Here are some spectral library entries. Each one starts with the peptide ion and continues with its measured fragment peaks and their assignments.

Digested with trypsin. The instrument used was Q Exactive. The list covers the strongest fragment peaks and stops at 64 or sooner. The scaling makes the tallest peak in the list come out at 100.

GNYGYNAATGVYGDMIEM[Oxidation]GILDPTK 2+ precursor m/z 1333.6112
[186.087:10](internal NA) [201.087:5] [234.145:15] [248.160:9](y2) [278.114:11](internal NY) [290.113:10]
[335.134:13](b3) [345.213:78](y3) [348.155:10] [349.151:5](internal YNA) [372.191:12] [375.128:19](b4-17)
[392.155:12](b4) [430.266:100] [443.228:32] [453.178:11] [460.240:26](y4) [538.191:6](b5-17)
[572.270:38] [573.327:15](y5) [600.371:13] [624.241:5] [635.212:13] [652.231:17](b6-17)
[678.258:9] [689.327:6] [706.254:13] [723.273:27](b7-17) [735.336:18] [740.297:15](b7)
[743.427:24](y7) [763.437:16] [777.294:6] [792.354:44] [794.314:19](b8-17) [811.330:10](b8)
[826.470:13](y8-64) [890.464:13](y8) [895.365:12](b9-17) [955.521:10] [1019.498:20](y9) [1026.430:5]
[1051.465:11] [1132.591:10](y10) [1254.545:5] [1255.565:6] [1263.626:16](y11) [1293.159:11]
[1371.672:19](y13-64) [1378.680:11](y12) [1435.682:34](y13) [1534.745:30](y14-64) [1598.743:38](y14) [1690.826:24](y16-64)
[1754.826:27](y16) [1791.902:21] [1792.876:14] [1855.902:22](y17) [1856.874:22] [1862.900:15]
[1863.927:19] [1926.904:15](y18) [1933.914:10] [1997.946:5](y19)
Certainty: confident, 98%

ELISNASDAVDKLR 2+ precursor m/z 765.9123
[110.071:11] [119.082:7] [120.081:10] [129.102:14] [136.075:12] [147.113:8]
[157.133:7] [158.092:7](y1-17) [173.128:5](internal IS-28) [175.119:32](y1) [185.129:5] [185.165:6]
[186.087:6](internal NA) [197.128:15] [199.181:7] [201.124:13](internal IS) [202.082:12](internal SN) [215.139:88](a2)
[225.123:17](b2-18) [230.114:13] [243.134:100](b2) [273.119:9](internal SNA) [288.203:10](y2) [310.211:7]
[315.165:6](internal ISN) [315.203:6] [338.206:10](b3-18) [356.217:14](b3) [416.297:39](y3) [425.240:6](b4-18)
[487.767:5](y9^2+) [531.324:14](y4) [544.789:7](y10^2+) [588.305:25](y11^2+) [610.317:8](b6-18) [630.394:6](y5)
[644.847:17](y12^2+) [645.349:17](y12^2+ M+1) [652.336:9] [701.432:29](y6) [756.906:9](precursor-18^2+) [757.402:14](precursor-17^2+)
[757.892:7] [761.405:6] [816.457:16](y7) [832.437:8] [864.327:5] [903.489:48](y8)
[969.495:8] [974.526:29](y9) [976.522:5] [1071.534:5](y10-17) [1078.461:5] [1088.571:23](y10)
[1155.552:6] [1157.575:5] [1158.577:14](y11-17) [1175.600:67](y11) [1271.645:5] [1288.685:11](y12)
[1289.693:14](y12 M+1) [1290.673:5] [1302.623:7] [1303.602:5]
Certainty: confident, 99%